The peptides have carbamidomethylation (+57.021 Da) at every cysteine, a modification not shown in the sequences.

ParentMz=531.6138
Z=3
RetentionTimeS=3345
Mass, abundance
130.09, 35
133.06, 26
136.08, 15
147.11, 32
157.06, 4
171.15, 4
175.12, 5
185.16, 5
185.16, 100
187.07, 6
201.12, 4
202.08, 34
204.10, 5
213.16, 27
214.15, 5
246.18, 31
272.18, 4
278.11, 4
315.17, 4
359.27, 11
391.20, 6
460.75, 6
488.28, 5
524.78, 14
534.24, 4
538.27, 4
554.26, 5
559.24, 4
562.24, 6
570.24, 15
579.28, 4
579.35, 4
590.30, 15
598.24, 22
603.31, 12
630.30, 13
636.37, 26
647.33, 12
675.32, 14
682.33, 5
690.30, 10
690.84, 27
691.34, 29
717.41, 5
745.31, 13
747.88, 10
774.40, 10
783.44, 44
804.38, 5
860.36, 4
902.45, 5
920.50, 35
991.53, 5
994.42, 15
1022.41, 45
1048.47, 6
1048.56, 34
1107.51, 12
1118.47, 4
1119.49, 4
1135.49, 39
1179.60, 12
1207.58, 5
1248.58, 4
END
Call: VLSNMGAHFGGYLVK - 0.99
PTMs: none
Theoretical neutral mass: 1591.8181 Da
Error: +0.9 ppm
Intensity explained: 61%
From protein: Troponin T, slow skeletal muscle (Tnnt1, O88346)
Residues: 153-167
Taxon: Mus musculus
Neutral mass: 1591.820 Da
Assignments: 130.09 is y1-NH3, 136.08 is immonium Y, 147.11 is y1, 185.16 is a2, 201.12 is LS internal, 202.08 is SN internal, 213.16 is b2, 246.18 is y2, 278.11 is GGY internal, 315.17 is LSN internal, 359.27 is y3, 391.20 is GGYL internal, 460.75 is y8^2, 524.78 is y10^2, 579.35 is y5, 590.30 is y11^2, 636.37 is y6, 647.33 is y12^2, 682.33 is y13-NH3^2, 690.84 is y13^2, 691.34 is y13^2 isotope, 783.44 is y7, 920.50 is y8, 991.53 is y9, 1048.56 is y10, 1179.60 is y11

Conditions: Sample origin: Mus musculus. Recorded for this sample: material: soleus muscle fiber sarcoplasm, laser-microdissected; extract: tryptic digest. Proteins were digested with trypsin. MS/MS acquired on Q Exactive.